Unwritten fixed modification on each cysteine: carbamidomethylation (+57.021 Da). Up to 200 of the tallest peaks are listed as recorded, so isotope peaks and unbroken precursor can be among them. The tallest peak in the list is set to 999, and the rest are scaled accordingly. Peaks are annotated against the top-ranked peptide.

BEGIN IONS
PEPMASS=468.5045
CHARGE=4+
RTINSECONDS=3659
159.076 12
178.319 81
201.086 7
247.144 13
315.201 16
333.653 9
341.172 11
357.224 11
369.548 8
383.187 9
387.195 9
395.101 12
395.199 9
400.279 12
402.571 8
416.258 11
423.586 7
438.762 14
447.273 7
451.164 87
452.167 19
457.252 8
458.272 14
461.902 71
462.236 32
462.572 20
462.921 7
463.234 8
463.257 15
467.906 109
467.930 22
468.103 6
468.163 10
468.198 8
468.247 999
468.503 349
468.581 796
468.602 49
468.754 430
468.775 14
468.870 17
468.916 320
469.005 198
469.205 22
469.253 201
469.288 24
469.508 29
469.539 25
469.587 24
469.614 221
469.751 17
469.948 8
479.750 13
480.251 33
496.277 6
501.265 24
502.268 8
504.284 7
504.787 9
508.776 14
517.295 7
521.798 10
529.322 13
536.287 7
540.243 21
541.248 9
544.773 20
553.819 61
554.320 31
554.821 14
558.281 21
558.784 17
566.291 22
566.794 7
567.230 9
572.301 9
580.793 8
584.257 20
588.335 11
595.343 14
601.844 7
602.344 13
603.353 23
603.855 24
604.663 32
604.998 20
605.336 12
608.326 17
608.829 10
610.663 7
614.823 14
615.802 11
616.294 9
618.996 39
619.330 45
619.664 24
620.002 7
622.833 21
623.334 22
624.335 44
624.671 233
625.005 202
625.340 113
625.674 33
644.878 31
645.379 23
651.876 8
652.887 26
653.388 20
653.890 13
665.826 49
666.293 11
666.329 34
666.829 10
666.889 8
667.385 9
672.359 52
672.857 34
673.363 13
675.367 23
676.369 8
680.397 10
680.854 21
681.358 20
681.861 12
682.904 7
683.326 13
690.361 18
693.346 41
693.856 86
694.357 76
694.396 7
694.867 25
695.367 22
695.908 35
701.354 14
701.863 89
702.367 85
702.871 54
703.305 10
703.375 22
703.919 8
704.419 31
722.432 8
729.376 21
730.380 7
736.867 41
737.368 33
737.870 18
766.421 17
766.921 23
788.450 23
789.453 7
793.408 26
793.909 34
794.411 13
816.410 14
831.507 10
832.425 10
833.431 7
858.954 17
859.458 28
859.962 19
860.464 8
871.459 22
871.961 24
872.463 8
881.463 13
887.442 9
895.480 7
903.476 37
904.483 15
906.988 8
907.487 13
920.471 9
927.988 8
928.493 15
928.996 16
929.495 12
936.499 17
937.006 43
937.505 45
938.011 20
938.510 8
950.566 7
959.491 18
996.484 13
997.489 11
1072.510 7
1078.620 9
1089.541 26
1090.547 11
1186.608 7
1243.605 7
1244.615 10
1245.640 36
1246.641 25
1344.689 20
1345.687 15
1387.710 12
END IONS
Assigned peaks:
b_6^2: 333.653
c_2: 341.172
y_9^3: 369.548
b_7^2: 383.187
z_3: 400.279
y_10^3: 402.571
z_7^2: 438.762
precursor^4: 468.503
precursor^4 isotope: 468.754
z_8^2: 496.277
y_8^2: 504.284
y_8^2 isotope: 504.787
z_4: 529.322
y_9^2: 553.819
y_9^2 isotope: 554.320
y_9^2 2nd isotope: 554.821
b_5: 567.230
c_5: 584.257
z_10^2: 595.343
y_10^2: 603.353
y_10^2 isotope: 603.855
precursor^3: 624.335
z_11^2: 644.878
z_11^2 isotope: 645.379
y_11^2: 652.887
y_11^2 isotope: 653.388
y_11^2 2nd isotope: 653.890
b_6: 666.293
c_6: 683.326
c_13^2: 736.867
c_13^2 isotope: 737.368
c_13^2 2nd isotope: 737.870
z_14^2: 766.421
z_14^2 isotope: 766.921
c_14^2: 793.408
c_14^2 isotope: 793.909
c_14^2 2nd isotope: 794.411
y_15-NH3^2: 858.954
z_15^2: 859.458
z_15^2 isotope: 859.962
z_15^2 2nd isotope: 860.464
c_15^2: 871.459
c_15^2 isotope: 871.961
c_15^2 2nd isotope: 872.463
c_8: 881.463
c_9: 996.484
c_9 isotope: 997.489
Hits:
1) HWGADVVVDHPLELRK | 99%
Modifications: none | Precursor mass error: +2.1 ppm | Explained intensity: 21% | Bond coverage: 11 of 15 | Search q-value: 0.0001 | Stretches of unproven order: G3-D5, H10-L12

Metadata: Peptides were generated by digestion with trypsin. The spectra were recorded with EThcD fragmentation.